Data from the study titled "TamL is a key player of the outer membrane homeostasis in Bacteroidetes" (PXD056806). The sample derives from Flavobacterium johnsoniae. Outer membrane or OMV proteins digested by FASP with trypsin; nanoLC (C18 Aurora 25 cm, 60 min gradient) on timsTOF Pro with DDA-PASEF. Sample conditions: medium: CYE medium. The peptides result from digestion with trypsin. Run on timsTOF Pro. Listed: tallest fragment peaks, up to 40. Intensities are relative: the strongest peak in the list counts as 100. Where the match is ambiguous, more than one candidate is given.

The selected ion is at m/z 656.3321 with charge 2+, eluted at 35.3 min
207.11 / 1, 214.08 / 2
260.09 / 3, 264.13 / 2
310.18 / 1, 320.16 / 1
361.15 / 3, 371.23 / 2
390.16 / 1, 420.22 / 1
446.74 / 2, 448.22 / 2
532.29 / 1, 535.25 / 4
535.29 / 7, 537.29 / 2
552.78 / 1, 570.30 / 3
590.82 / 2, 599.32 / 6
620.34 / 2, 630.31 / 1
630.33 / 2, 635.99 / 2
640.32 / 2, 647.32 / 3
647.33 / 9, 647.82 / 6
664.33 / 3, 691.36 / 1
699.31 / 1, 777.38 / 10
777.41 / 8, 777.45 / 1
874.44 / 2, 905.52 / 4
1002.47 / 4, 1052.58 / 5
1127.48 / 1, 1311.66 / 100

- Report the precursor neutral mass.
  In daltons, 1310.650, from (m/z − 1.00728) × 2.

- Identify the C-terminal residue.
  Lysine, K.

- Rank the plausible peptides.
  DGSFKIEPQYK
Probability correct: 0.99

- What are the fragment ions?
  y2 at 310.18 | y4 at 535.29 | y5 at 664.33 | y6 at 777.41 | y7 at 905.52 | y8 at 1052.58 | y9++ at 570.30 | b3 at 260.09 | b5 at 535.25 | b7 at 777.38 | b6-H2O at 630.33 | precursor-H2O++ at 647.33 | precursor-NH3++ at 647.82 | precursor at 1311.66 | int(KIE) at 371.23

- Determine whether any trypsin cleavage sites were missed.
  Yes, 1: after K5.

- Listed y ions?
  y2, y4, y5, y6, y7, y8 and y9.